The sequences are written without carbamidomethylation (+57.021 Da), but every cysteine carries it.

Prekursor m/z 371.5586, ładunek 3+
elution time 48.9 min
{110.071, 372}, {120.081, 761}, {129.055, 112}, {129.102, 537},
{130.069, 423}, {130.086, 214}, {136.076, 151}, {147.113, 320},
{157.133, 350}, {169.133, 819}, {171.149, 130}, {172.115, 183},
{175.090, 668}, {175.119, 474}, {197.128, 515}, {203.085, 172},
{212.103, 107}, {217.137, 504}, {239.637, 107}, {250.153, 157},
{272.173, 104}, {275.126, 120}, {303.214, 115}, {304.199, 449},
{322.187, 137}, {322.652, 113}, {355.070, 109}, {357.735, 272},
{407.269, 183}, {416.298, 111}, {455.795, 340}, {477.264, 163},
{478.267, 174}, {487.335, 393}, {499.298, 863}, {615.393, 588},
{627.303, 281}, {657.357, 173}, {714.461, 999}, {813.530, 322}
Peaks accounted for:
175.119,y1
303.214,y2
416.298,y3
487.335,y4
615.393,y5
714.461,y6
357.735,y6^2
813.530,y7
407.269,y7^2
455.795,y8^2
304.199,y8^3
203.085,b2
175.090,a2
Proposed sequence: MAPVVQALKR
Match confidence: near certain, 99%
Monoisotopic mass: 1111.6536 Da
Share of listed intensity explained: 39%
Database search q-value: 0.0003
Residues whose order the peaks leave open: M1-A2

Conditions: Digestion: trypsin. Fragmentation: HCD; instrument: Orbitrap Exploris 480.